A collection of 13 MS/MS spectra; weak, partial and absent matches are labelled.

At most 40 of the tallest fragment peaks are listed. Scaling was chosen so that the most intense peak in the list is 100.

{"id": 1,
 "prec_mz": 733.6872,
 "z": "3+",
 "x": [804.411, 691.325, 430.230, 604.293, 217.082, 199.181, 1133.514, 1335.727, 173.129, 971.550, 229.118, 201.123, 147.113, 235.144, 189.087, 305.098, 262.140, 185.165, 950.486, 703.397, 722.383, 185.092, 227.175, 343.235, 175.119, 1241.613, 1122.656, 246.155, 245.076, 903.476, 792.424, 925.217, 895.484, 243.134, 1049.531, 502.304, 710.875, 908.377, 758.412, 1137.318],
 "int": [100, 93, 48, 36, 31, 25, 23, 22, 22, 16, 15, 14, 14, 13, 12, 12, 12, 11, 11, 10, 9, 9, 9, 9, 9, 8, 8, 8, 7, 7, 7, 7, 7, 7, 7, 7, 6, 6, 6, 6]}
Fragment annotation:
804.41,y8
691.33,y7
430.23,y4
604.29,y6
217.08,b2
1133.51,b12
173.13,internal LS-CO
229.12,internal VE
201.12,internal LS
147.11,y1
189.09,a2
262.14,y2
185.09,internal SP
903.48,y9
Proposed peptide: SESGGLGVSMVEYVLSSSPADK, strong, 90%

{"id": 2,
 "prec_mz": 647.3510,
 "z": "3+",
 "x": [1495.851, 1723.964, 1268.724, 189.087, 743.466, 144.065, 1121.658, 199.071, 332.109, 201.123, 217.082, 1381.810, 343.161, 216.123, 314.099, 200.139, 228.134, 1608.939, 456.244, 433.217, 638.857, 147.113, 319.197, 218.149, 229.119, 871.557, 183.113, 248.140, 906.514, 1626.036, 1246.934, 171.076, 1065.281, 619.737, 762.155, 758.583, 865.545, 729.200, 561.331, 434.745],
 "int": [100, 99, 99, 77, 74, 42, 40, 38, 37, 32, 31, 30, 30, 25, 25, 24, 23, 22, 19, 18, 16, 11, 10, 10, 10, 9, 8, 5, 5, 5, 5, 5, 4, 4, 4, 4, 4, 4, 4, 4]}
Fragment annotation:
1495.85,y13
1723.96,y15
1268.72,y11
189.09,a2
743.47,y7
1121.66,y10
199.07,b2-H2O
332.11,b3
201.12,y2-NH3
217.08,b2
1381.81,y12
343.16,internal DIN
314.10,b3-H2O
200.14,y2-H2O
228.13,internal IN
1608.94,y14
456.24,internal DINI
147.11,y1
319.20,y3
218.15,y2
229.12,internal DI
871.56,y8
561.33,y10(2+)
Proposed peptide: DTDINIFSYKPTLLTAK, very strong, 99%

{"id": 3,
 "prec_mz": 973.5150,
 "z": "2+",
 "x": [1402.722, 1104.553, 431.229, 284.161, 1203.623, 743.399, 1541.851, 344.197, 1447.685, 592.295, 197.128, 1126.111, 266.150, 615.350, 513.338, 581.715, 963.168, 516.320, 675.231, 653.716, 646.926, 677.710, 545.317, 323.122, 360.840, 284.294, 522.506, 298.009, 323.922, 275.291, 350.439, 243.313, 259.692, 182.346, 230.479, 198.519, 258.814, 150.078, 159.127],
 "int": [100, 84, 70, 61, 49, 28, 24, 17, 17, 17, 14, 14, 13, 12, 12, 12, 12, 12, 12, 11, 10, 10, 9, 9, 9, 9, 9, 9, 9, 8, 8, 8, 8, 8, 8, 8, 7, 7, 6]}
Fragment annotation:
1402.72,y13
1104.55,y10
431.23,b4
284.16,b3
1203.62,y11
344.20,internal PVF
592.30,y5
197.13,internal PV
266.15,b3-H2O
615.35,b6
Proposed peptide: SPVFIAQVGQDLVSQTEK, strong, 90%

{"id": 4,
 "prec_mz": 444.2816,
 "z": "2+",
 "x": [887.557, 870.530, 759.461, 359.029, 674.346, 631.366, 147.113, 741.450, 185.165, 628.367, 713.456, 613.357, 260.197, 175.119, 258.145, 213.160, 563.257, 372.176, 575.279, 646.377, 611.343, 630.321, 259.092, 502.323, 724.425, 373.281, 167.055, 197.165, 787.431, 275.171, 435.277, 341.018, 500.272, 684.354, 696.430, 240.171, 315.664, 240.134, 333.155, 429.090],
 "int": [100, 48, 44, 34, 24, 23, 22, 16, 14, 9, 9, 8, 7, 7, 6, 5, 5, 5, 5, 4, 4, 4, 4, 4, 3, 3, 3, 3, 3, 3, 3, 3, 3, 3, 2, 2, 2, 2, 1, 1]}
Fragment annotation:
887.56,precursor
759.46,y6
631.37,y5
147.11,y1
741.45,b6
628.37,b5
713.46,a6
613.36,y5-H2O
260.20,y2
258.15,b4(2+)
372.18,internal EEI
611.34,b5-NH3
502.32,y4
724.43,b6-NH3
373.28,y3
435.28,precursor-H2O(2+)
500.27,internal KEEI
240.17,b2-NH3
Proposed peptide: KKEEILK, weak, 50% or KKEEIIK, weak, 50%

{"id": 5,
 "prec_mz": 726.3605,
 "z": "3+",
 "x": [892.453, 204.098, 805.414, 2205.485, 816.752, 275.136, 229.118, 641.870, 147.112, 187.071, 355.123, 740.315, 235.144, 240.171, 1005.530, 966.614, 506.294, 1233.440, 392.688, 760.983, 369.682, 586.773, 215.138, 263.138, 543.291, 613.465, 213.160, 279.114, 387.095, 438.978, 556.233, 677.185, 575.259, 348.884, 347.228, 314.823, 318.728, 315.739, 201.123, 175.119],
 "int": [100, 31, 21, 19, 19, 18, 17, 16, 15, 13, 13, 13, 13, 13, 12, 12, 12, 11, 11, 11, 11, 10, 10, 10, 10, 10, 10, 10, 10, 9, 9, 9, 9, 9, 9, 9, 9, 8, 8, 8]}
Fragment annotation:
892.45,y8
805.41,y7
147.11,y1
355.12,b3-NH3
740.32,b7-NH3
1005.53,y9
347.23,y3
Proposed peptide: QDQITNGMVNAISTGNWSLK, strong, 90%

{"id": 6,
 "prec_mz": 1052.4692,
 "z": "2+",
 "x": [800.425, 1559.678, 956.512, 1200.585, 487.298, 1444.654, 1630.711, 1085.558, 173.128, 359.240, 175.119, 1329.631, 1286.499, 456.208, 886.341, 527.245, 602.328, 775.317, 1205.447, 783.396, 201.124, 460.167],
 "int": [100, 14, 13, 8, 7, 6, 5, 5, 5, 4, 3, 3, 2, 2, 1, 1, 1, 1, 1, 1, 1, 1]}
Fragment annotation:
800.43,y7
1559.68,y14
956.51,y9
1200.59,y11
487.30,y4
1444.65,y13
1630.71,y15
1085.56,y10
173.13,a2
359.24,y3
175.12,y1
1329.63,y12
1286.50,b13-H2O
456.21,b5-H2O
886.34,b9-H2O
527.25,b6-H2O
602.33,y5
775.32,b8
1205.45,b12
783.40,y7-NH3
201.12,b2
Proposed peptide: SIDGTADDEDEGVPTDQAIR, very strong, 99%

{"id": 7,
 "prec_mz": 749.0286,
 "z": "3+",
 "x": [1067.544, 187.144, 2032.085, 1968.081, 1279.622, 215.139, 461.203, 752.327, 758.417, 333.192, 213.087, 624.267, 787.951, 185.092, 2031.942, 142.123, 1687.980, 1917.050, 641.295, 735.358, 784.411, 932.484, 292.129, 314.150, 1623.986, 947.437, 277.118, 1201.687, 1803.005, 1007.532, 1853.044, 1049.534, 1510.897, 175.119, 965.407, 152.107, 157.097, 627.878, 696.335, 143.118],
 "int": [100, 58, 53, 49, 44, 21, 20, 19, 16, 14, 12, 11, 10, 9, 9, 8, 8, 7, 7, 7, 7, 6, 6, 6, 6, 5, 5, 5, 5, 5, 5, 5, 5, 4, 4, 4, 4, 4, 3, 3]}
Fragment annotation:
1067.54,y8
187.14,a2
1279.62,y10
215.14,b2
461.20,internal PSFE
752.33,internal PSFEYQ
333.19,y2
213.09,internal PD
624.27,internal PSFEY
185.09,internal PS
735.36,internal PWNTHV
784.41,y6
292.13,internal YQ
277.12,internal FE
1049.53,y8-H2O
157.10,internal PS-CO
Proposed peptide: LTPSFEYQPDPWNTHVWK, strong, 90%

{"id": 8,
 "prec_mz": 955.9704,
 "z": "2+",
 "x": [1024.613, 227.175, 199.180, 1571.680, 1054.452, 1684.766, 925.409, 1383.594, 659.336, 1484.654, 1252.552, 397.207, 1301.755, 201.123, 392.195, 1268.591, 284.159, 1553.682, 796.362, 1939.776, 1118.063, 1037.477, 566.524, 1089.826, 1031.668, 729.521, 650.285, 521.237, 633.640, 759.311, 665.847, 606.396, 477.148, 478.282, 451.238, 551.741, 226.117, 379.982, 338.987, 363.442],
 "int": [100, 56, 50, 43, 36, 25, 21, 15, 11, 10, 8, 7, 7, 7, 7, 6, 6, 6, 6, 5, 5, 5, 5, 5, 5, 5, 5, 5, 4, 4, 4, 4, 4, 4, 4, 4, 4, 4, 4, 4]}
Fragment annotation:
227.18,b2
199.18,a2
1571.68,y13
1054.45,y8
1684.77,y14
925.41,y7
1383.59,y11
1484.65,y12
201.12,internal LS
392.20,y3
1553.68,y13-H2O
796.36,y6
521.24,y4
Proposed peptide: LILSTDTLEEFQEMNK, very strong, 99%

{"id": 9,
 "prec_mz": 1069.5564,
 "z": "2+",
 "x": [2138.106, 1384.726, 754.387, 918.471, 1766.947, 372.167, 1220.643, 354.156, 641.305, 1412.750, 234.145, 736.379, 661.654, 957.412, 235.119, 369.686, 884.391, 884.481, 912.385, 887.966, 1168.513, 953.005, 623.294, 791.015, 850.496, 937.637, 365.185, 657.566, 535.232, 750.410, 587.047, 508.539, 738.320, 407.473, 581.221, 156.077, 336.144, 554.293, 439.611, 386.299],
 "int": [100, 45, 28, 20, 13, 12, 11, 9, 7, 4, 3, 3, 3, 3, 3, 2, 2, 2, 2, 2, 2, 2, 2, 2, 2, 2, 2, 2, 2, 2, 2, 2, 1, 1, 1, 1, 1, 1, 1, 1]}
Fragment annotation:
2138.11,precursor
1384.73,y12
754.39,b7
918.47,y8
1766.95,y16
372.17,b3
1220.64,b11
354.16,b3-H2O
641.31,b6
234.15,y2
736.38,b7-H2O
235.12,internal HP
623.29,b6-H2O
365.19,y3
554.29,internal PSQQL
Proposed peptide: FSHPTALPQQLPSQQLMSK, strong, 90%

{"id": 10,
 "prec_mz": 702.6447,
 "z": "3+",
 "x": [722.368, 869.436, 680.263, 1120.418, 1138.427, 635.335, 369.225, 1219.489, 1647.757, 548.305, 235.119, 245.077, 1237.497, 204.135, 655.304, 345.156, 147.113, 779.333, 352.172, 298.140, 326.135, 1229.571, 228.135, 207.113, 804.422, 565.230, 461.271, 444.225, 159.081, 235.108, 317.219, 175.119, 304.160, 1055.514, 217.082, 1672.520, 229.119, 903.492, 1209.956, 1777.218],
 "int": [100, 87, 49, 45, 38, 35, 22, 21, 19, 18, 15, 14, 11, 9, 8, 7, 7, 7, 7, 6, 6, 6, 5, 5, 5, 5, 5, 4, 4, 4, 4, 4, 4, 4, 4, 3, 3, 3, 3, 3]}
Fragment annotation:
722.37,y8
869.44,y9
1120.42,b11-H2O
1138.43,b11
635.34,y7
1219.49,b12-H2O
1647.76,y17
548.31,y6
235.12,internal PH
245.08,b2
1237.50,b12
204.14,y2
655.30,y14-NH3(2+)
147.11,y1
326.14,b3-H2O
207.11,internal FS-CO
461.27,y5
235.11,internal FS
317.22,y3
217.08,a2
Proposed peptide: EDVDPHSGADDVFSSSGSLGK, very strong, 99%

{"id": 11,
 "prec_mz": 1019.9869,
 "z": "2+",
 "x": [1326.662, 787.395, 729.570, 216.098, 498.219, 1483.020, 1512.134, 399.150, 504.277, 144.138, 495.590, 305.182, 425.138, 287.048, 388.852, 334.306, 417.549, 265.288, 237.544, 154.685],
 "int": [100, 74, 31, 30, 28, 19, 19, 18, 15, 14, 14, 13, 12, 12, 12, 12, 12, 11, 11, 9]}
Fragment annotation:
1326.66,y13
787.40,y8
216.10,b2
399.15,internal GPED
504.28,y5
305.18,y3
Proposed peptide: SQVGPEDPQSQVGPEQAASK, strong, 90%

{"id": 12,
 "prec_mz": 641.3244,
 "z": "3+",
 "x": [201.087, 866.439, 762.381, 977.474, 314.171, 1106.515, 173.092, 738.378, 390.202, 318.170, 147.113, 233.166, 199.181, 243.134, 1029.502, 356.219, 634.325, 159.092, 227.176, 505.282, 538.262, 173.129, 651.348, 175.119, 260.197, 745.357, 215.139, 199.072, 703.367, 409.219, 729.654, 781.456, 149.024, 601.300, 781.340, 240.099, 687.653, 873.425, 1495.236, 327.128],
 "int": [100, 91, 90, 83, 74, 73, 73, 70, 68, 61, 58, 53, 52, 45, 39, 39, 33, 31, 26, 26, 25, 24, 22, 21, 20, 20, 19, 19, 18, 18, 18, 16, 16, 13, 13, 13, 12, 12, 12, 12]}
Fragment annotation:
201.09,b2
762.38,y6
977.47,y8
314.17,b3
1106.52,y9
173.09,a2
390.20,internal LEF
147.11,y1
199.18,internal LL-CO
243.13,internal EL
356.22,internal ELL
634.33,y5
227.18,internal LL
505.28,y4
260.20,y2
745.36,y6-NH3
215.14,internal EL-CO
703.37,b6
601.30,y10-H2O(2+)
Proposed peptide: AELLEFLESQQENMIK, very strong, 99%

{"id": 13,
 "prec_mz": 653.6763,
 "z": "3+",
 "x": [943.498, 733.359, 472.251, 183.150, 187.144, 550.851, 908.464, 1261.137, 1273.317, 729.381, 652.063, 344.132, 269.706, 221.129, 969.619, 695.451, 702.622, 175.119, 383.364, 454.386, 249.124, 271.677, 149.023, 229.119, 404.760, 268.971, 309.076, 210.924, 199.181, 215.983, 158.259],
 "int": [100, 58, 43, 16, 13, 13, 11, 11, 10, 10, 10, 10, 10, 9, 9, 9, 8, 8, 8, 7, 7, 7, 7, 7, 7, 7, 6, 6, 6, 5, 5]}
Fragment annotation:
943.50,y8
733.36,y6
472.25,y8(2+)
221.13,a2
175.12,y1
249.12,b2
Proposed peptide: TFEISEPVIPLSQSQQR, strong, 90%

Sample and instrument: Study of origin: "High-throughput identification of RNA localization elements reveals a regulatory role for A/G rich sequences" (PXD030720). Species sampled: Mus musculus. The peptides result from digestion with trypsin. Acquired on Q Exactive HF. Multiply charged fragments may be listed at their singly charged m/z, since the data were charge-deconvoluted.